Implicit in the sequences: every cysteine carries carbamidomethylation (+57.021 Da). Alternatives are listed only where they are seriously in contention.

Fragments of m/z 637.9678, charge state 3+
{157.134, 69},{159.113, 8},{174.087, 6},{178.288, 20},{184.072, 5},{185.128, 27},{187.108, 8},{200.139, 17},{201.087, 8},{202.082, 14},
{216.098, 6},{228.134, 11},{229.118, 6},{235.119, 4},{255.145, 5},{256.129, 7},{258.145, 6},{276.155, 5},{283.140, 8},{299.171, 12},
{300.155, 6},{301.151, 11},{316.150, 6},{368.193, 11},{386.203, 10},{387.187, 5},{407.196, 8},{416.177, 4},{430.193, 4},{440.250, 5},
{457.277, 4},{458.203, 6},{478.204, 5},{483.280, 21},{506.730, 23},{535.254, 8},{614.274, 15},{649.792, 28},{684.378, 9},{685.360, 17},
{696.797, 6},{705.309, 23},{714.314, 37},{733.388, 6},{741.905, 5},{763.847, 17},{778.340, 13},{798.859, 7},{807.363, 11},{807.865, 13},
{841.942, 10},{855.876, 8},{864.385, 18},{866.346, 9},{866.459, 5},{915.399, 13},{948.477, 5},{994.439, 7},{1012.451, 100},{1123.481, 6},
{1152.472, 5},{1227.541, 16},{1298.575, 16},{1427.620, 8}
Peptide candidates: {"ALNSVEASQPHQDQMEK": "confident"}
PTMs: none
Formula: C78H126N24O30S
Calculated mass: 1910.8792 Da
Error: +1.2 ppm
Bond coverage: 12 of 16
Protein: Protein phosphatase CheZ (cheZ, Q8XCG0)
Protein positions: 69-85
Protein's organism: Escherichia coli
Precursor neutral mass: 1910.882 Da
Ion assignments: 1012.451 [y8], 157.134 [a2], 714.314 [y12++], 649.792 [y11++], 185.128 [b2], 506.730 [y8++], 705.309 [y12-H2O++], 864.385 [y15++], 200.139 [int. LN-CO], 763.847 [y13++], 1227.541 [y10], 1298.575 [y11], 614.274 [y10++], 202.082 [int. NS], 778.340 [y6], 807.865 [y14++ isotope], 915.399 [y7], 299.171 [b3], 807.363 [y14++], 368.193 [b4-H2O], 301.151 [int. NSV], 228.134 [int. LN], 386.203 [b4], 1427.620 [y12], 159.113 [int. SV-CO], 535.254 [y4], 407.196 [y3], 855.876 [y15-NH3++], 283.140 [int. NSV-H2O], 201.087 [int. EA], 187.108 [int. SV], 994.439 [y8-H2O], 798.859 [y14-NH3++], 216.098 [int. SQ], 1123.481 [y9-NH3], 229.118 [int. VE], 258.145 [y2-H2O], 174.087 [int. NS-CO], 300.155 [int. VEA], 458.203 [y7++], 316.150 [int. SVE], 387.187 [int. SVEA], 184.072 [int. NS-H2O], 276.155 [y2], 478.204 [int. PHQD], 416.177 [int. EASQ], 235.119 [int. PH], 430.193 [int. NSVE]

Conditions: Sample: Escherichia coli. Experimental condition: run type: fraction series; strain: K12; material: affinity pull-down eluate from cell lysate; genotype: SPA-tagged nusG; treatment: anti-FLAG pull-down, bait NusG; extract: sulfo-SDA crosslinked tryptic peptides, peptide size exclusion fraction; fraction: SEC fraction 10. Peptides were generated by digestion with trypsin. Data were collected on Orbitrap Fusion Lumos.